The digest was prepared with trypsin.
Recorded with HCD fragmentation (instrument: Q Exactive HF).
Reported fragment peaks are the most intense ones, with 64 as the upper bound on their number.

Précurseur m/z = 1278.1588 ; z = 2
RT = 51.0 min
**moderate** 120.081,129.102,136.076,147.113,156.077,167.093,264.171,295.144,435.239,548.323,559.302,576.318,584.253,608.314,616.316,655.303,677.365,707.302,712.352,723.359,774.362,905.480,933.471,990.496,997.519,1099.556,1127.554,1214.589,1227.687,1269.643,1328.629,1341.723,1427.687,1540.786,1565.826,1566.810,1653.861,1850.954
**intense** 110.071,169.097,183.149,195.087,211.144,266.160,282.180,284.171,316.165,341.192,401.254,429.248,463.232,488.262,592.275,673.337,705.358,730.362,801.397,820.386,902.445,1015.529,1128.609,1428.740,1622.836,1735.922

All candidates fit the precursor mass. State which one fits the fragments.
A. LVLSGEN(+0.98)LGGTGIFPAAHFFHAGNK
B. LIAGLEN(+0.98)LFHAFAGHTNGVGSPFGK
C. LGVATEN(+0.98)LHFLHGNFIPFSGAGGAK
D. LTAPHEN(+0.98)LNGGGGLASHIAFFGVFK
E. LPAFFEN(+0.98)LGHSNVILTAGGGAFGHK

E
The number of matched b and y ions is 5 for A, 1 for B, 1 for C, 1 for D and 33 for E.

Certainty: 99%
Ions assigned:
  147.113 y1 +K
  284.171 y2 +H
  341.192 y3 +G
  488.262 y4 +F
  559.302 y5 +A
  616.316 y6 +G
  673.337 y7 +G
  730.362 y8 +G
  801.397 y9 +A
  902.445 y10 +T
  1015.529 y11 +L
  1128.609 y12 +I
  1227.687 y13 +V
  1341.723 y14 +N
  1428.740 y15 +S
  1565.826 y16 +H
  1622.836 y17 +G
  1735.922 y18 +L
  1850.954 y19 +N(+0.98)
  211.144 b2 +LP
  282.180 b3 +A
  429.248 b4 +F
  576.318 b5 +F
  705.358 b6 +E
  820.386 b7 +N(+0.98)
  933.471 b8 +L
  990.496 b9 +G
  1127.554 b10 +H
  1214.589 b11 +S
  1328.629 b12 +N
  1427.687 b13 +V
  1540.786 b14 +I
  1653.861 b15 +L
  129.102 y1-H2O
  266.160 y2-H2O
  997.519 y11-H2O
  264.171 b3-H2O
  1099.556 b22-NH3 2+
  183.149 a2
  401.254 a4
  548.323 a5
  677.365 a6
  905.480 a8
  1269.643 prec-NH3 2+
  167.093 GH-CO internal
  169.097 PA internal
  195.087 GH internal
  295.144 FF internal
  316.165 PAF internal
  463.232 PAFF internal
  592.275 PAFFE internal
  707.302 PAFFEN(+0.98) internal
  110.071 imm(H)
  120.081 imm(F)